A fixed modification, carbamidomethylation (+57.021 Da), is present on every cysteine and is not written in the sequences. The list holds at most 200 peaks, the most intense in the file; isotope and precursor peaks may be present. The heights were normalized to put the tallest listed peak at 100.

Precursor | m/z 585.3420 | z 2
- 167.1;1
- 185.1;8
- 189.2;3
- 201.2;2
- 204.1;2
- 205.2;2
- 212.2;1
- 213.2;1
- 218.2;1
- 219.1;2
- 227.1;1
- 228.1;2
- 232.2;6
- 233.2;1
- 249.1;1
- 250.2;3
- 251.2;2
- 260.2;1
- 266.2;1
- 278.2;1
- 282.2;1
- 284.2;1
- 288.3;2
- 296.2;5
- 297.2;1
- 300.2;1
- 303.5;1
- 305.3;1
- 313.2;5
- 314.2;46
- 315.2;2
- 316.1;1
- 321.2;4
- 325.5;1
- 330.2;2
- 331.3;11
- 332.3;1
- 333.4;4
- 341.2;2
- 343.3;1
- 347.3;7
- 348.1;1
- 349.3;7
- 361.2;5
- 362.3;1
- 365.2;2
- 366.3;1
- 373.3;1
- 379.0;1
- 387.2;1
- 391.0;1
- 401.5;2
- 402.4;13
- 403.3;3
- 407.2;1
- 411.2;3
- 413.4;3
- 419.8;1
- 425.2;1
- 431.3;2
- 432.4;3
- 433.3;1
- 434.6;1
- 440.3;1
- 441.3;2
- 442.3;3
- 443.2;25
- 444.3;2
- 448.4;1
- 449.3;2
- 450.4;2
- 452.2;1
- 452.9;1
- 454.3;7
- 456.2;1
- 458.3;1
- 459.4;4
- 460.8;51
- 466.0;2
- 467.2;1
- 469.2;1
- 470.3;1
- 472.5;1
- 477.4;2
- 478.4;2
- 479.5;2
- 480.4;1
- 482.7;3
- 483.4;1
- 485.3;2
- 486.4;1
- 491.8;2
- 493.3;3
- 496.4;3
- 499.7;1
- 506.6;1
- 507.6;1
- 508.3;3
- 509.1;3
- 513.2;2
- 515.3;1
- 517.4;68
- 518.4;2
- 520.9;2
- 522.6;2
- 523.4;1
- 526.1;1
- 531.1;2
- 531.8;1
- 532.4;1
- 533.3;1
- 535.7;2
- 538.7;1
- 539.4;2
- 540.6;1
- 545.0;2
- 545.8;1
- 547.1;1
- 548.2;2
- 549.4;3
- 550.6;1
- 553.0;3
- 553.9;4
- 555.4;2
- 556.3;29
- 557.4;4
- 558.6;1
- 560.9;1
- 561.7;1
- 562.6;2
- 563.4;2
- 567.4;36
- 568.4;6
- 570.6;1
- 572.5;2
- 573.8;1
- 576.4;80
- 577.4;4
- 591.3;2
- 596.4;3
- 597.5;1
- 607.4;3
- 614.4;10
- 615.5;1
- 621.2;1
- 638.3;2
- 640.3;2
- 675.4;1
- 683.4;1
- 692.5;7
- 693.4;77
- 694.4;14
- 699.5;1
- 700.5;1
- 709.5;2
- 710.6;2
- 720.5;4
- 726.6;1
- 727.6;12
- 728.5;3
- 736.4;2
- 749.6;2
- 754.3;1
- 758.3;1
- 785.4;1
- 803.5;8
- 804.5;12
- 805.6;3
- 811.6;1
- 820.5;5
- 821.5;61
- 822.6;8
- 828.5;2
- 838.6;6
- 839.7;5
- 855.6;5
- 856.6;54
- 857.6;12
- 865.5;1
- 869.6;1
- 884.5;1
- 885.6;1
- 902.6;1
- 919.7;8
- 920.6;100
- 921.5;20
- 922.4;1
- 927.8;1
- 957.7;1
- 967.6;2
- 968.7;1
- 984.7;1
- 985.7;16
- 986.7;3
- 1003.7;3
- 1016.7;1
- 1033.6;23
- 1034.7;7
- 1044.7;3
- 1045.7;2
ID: K[Label:13C(6)15N(2)]IVQHLEER[Label:13C(6)15N(4)]
Reliability: confident
Modified residues: a heavy SILAC label on K1 and a heavy SILAC label on R9
Monoisotopic mass: 1168.6683 Da
Backbone bonds with an ion: 8 of 8
Source protein: Uncharacterized protein SAV0385 (SAV0385, P60854)
Location: 19-27
Species: Staphylococcus aureus
Observed mass: 1168.669 Da
Residues whose order the peaks leave open: none
Fragment annotation:
920.6	y7
576.4	parent-H2O(2+)
693.4	y5
517.4	y8(2+)
821.5	y6
856.6	b7
460.8	y7(2+)
314.2	y2
556.3	y4
443.2	y3
1033.6	y8
921.5	y7 M+1
985.7	b8
694.4	y5 M+1
402.4	y6-H2O(2+)
804.5	y6-NH3
727.6	b6
857.6	b7 M+1
331.3	b3-H2O
614.4	b5
803.5	y6-H2O
822.6	y6 M+1
185.1	y1
349.3	b3
1034.7	y8 M+1
232.2	b2-H2O
838.6	b7-H2O
296.2	y2-H2O
321.2	a3
459.4	b4-H2O
557.4	y4 M+1
250.2	b2
728.5	b6 M+1
986.7	b8 M+1
596.4	b5-H2O
805.6	y6-NH3 M+1
967.6	b8-H2O
477.4	b4
444.3	y3 M+1
615.5	b5 M+1
968.7	b8-H2O M+1
597.5	b5-H2O M+1

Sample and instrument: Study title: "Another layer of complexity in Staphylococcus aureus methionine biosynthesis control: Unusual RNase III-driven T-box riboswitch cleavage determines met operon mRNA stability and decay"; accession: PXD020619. The sample was obtained from Staphylococcus aureus subsp. aureus str. Newman. The peptides come from proteins digested with trypsin. Ion dissociation was performed by CID. The fragment scans are low resolution (about ±0.5 m/z).